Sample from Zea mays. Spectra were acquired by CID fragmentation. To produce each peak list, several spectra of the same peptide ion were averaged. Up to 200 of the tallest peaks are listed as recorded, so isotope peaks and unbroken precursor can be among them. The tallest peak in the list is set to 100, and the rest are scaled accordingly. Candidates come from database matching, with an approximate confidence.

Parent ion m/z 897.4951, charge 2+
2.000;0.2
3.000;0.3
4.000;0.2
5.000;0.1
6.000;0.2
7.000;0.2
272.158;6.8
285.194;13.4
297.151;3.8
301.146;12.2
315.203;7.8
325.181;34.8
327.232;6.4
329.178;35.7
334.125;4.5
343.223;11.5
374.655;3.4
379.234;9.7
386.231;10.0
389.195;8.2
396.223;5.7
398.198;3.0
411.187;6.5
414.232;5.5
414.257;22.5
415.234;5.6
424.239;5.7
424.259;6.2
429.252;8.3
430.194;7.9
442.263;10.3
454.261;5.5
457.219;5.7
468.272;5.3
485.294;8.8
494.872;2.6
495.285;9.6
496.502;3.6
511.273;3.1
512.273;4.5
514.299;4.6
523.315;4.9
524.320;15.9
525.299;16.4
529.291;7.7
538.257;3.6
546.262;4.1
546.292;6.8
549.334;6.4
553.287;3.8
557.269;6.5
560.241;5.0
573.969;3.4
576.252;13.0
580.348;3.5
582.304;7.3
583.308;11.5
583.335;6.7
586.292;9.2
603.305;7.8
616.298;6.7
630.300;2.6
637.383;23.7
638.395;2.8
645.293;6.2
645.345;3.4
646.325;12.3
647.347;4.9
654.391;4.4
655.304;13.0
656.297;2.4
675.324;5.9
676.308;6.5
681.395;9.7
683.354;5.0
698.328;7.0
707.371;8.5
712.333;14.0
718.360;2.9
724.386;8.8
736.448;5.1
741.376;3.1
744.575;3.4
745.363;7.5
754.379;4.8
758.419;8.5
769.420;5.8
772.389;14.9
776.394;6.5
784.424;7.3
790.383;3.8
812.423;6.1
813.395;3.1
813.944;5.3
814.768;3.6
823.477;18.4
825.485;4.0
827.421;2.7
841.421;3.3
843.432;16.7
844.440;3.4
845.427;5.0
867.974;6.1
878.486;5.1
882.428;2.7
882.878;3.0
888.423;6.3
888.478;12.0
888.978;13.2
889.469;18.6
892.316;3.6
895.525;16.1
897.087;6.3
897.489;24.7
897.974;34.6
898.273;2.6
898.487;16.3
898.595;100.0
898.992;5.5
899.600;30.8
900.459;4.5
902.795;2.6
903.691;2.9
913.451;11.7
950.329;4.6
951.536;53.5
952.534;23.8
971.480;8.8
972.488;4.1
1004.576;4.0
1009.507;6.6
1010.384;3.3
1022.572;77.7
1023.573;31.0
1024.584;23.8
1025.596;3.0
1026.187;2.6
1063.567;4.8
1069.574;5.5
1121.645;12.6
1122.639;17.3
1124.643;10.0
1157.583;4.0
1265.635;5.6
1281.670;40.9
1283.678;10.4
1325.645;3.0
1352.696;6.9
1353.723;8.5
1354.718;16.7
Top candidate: VAGTLAC[+57.0215]VAGASVITLYK
Chance of being right: 99%
PTMs: carbamidomethylation on C7
Calculated monoisotopic mass: 1792.9757 Da
Intensity explained: 40%
Peak assignments: int(GTL) 272.158, b4 329.178, b5-H2O 424.259, b5 442.263, b6-H2O 495.285, y5 637.383, y5 13C 638.395, b7-H2O 655.304, b7-H2O 13C 656.297, y14-H2O^2+ 724.386, y6 736.448, b8-H2O 754.379, b8 772.389, y16^2+ 812.423, y7 823.477, b9 843.432, b9 13C 844.440, b10-H2O 882.428, precursor-H2O^2+ 888.478, precursor-H2O^2+ 13C 888.978, precursor-H2O^2+ 13C2 889.469, precursor^2+ 897.489, b10 900.459, y9 951.536, y9 13C 952.534, b11 971.480, b11 13C 972.488, y10-H2O 1004.576, y10 1022.572, y10 13C 1023.573, y10 13C2 1024.584, y10 13C3 1025.596, y11 1121.645, y11 13C 1122.639, b13 1157.583, y12 1281.670, y13 1352.696, b15-H2O 1353.723